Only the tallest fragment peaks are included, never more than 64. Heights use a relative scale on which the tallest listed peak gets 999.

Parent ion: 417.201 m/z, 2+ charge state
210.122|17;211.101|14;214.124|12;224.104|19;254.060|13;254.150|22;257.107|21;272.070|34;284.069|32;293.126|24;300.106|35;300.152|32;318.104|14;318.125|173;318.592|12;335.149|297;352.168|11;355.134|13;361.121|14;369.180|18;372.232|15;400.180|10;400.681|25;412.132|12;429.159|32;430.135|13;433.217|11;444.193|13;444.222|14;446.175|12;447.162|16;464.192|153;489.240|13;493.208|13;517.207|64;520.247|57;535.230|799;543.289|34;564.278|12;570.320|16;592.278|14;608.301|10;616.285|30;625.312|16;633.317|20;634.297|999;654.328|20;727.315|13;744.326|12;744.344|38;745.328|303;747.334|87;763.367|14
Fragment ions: y(2) +C(+57.02)R 335.149, y(3) +E 464.192, y(4) +A 535.230, y(5) +V 634.297, y(2)-NH3 318.125, y(3)-H2O 446.175, y(3)-NH3 447.162, y(5)-H2O 616.285, y(6)-H2O 744.344, y(6)-NH3 745.328
Top candidate: AQVAEC(+57.02)R - 99%
Formula: C32H56N12O12S
Monoisotopic mass: 832.3861 Da
Cleavages seen: 4 of 6
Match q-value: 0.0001
Organism: Caulobacter vibrioides
Precursor neutral mass: 832.387 Da
Order taken from the database: A1-Q2, C6-R7

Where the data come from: Taxon: Caulobacter vibrioides NA1000. Recorded for this sample: strain: NA1000; material: whole cells. The enzyme used for digestion was trypsin. MS used: timsTOF Pro.